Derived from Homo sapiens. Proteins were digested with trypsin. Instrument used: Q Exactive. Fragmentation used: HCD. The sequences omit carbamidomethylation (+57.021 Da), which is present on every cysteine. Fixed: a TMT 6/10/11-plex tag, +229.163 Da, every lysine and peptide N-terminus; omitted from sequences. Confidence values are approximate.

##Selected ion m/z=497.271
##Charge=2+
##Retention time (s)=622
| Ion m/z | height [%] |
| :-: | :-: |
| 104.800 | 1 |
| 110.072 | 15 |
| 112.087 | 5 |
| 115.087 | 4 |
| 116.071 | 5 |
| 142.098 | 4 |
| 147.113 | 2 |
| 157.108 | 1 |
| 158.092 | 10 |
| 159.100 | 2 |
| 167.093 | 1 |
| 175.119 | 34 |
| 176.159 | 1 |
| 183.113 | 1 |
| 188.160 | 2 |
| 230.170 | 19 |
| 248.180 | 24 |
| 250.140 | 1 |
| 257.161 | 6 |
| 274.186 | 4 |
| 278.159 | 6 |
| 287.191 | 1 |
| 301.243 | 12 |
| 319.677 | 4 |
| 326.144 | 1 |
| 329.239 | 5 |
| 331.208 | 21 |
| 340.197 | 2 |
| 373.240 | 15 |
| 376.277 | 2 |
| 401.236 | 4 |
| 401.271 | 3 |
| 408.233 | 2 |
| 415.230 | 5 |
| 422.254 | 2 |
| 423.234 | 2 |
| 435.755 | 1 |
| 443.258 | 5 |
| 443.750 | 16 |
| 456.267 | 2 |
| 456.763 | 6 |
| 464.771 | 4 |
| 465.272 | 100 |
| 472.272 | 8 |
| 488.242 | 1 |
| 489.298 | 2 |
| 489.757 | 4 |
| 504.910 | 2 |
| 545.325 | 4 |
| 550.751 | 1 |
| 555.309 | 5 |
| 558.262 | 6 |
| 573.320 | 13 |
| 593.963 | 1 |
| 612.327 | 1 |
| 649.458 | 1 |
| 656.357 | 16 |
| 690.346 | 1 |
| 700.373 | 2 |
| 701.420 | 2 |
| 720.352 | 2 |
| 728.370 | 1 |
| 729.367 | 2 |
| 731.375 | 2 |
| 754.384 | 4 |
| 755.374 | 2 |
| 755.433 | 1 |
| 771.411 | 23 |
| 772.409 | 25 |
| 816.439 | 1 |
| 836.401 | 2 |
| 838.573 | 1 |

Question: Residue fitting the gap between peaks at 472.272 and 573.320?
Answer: The interval measures 101.048 and matches threonine (T), residue mass 101.048.

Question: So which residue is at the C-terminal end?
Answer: The residue is arginine (R).

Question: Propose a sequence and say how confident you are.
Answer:
1) GNATM(+15.99)VR (near certain)

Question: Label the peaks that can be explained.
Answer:
* 175.119 = y1
* 274.186 = y2
* 287.191 = b1
* 401.236 = b2
* 472.272 = b3
* 573.320 = b4
* 720.352 = b5
* 157.108 = y1-H2O
* 158.092 = y1-NH3
* 257.161 = y2-NH3
* 555.309 = b4-H2O
* 656.357 = b5-CH4SO
* 373.240 = a2
* 545.325 = a4
* 465.272 = p-CH4SO++
* 112.087 = immonium R-NH3
* 230.170 = intact tag